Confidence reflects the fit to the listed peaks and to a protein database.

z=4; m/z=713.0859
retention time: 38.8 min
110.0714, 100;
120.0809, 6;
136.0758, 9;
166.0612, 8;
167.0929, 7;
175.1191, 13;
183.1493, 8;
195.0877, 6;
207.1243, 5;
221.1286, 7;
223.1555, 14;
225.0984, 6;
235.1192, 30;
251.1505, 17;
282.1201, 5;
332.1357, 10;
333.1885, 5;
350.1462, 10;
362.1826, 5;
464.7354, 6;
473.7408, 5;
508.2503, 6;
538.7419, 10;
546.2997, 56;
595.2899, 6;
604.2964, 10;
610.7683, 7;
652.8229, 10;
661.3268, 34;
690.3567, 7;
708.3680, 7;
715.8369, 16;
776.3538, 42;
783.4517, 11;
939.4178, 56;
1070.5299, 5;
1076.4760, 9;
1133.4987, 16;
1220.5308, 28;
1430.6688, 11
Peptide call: DPHLEQLSHTFNPLSGHYDDGGVSAR 0.90
Mods: none; Molecular formula: C123H181N37O42; Precursor mass error: -0.7 ppm; Backbone bonds with an ion: 11 of 25; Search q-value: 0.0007; Protein match: Tyrosinase copper-binding domain-containing protein (O3P69_015363, A0AAW0T582); Residues: 51-76; Species: Scylla paramamosain; Precursor neutral mass: 2848.314 Da
Marked peaks:
110.0714, 100 [immonium H];
120.0809, 6 [immonium F];
136.0758, 9 [immonium Y];
166.0612, 8 [unassigned];
167.0929, 7 [int. GH-CO];
175.1191, 13 [y1];
183.1493, 8 [unassigned];
195.0877, 6 [int. GH];
207.1243, 5 [int. PH-CO];
221.1286, 7 [unassigned];
223.1555, 14 [int. HL-CO];
225.0984, 6 [int. SH];
235.1192, 30 [int. PH];
251.1505, 17 [int. HL];
282.1201, 5 [int. SGH];
332.1357, 10 [b3-H2O];
333.1885, 5 [y3];
350.1462, 10 [b3];
362.1826, 5 [unassigned];
464.7354, 6 [unassigned];
473.7408, 5 [unassigned];
508.2503, 6 [int. HLEQ];
538.7419, 10 [y10^2];
546.2997, 56 [y6];
595.2899, 6 [unassigned];
604.2964, 10 [unassigned];
610.7683, 7 [y12^2];
652.8229, 10 [unassigned];
661.3268, 34 [y7];
690.3567, 7 [unassigned];
708.3680, 7 [unassigned];
715.8369, 16 [y14^2];
776.3538, 42 [y8];
783.4517, 11 [unassigned];
939.4178, 56 [y9];
1070.5299, 5 [unassigned];
1076.4760, 9 [y10];
1133.4987, 16 [y11];
1220.5308, 28 [y12];
1430.6688, 11 [y14]

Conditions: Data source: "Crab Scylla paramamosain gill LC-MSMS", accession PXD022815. The sample was sourced from Scylla paramamosain. Proteolysis: trypsin. For these measurements the instrument was Orbitrap Fusion Lumos and fragmentation was done by HCD.